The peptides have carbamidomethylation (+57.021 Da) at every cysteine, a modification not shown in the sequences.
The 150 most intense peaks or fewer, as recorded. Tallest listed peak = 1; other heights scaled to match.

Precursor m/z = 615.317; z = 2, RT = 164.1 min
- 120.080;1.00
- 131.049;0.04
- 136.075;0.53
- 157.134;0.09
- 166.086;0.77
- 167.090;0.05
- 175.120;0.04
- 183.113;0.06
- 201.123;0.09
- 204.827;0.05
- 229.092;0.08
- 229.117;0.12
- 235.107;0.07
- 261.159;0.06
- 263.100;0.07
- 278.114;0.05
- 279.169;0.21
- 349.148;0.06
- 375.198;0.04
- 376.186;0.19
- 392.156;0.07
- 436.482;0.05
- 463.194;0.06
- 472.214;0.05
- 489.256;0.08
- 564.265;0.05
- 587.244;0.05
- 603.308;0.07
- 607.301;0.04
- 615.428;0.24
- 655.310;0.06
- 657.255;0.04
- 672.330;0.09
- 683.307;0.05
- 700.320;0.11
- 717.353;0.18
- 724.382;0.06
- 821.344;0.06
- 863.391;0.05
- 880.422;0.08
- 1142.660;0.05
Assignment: IDFLNNYALF 99%
Cleavages seen: 7 of 9 | Organism: Homo sapiens | Neutral mass: 1228.619 Da | Residues the ladder does not order: I1-D2, L4-N5
Annotated peaks: 120.080 -> Imm-F | 136.075 -> Imm-Y | 166.086 -> y1 | 167.090 -> y1 M+1 | 201.123 -> a2 | 229.092 -> int(NN) | 229.117 -> b2 | 235.107 -> int(YA) | 261.159 -> y2-H2O | 263.100 -> int(DF) | 278.114 -> int(NY) | 279.169 -> y2 | 349.148 -> int(NYA) | 376.186 -> b3 | 392.156 -> int(NNY) | 463.194 -> int(NNYA) | 603.308 -> b5 | 700.320 -> b6-NH3 | 717.353 -> b6 | 863.391 -> b7-NH3 | 880.422 -> b7

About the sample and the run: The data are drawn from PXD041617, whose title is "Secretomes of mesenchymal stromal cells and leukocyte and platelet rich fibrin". Sample origin: Homo sapiens. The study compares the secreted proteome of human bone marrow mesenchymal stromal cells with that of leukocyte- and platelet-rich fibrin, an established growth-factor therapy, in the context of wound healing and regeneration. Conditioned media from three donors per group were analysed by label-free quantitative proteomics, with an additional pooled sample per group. Sample conditions: material: L-PRF conditioned medium; extract: conditioned medium, 3 kDa ultrafiltration. The digesting enzyme was trypsin. Instrument: LTQ Orbitrap Elite; fragmentation: HCD.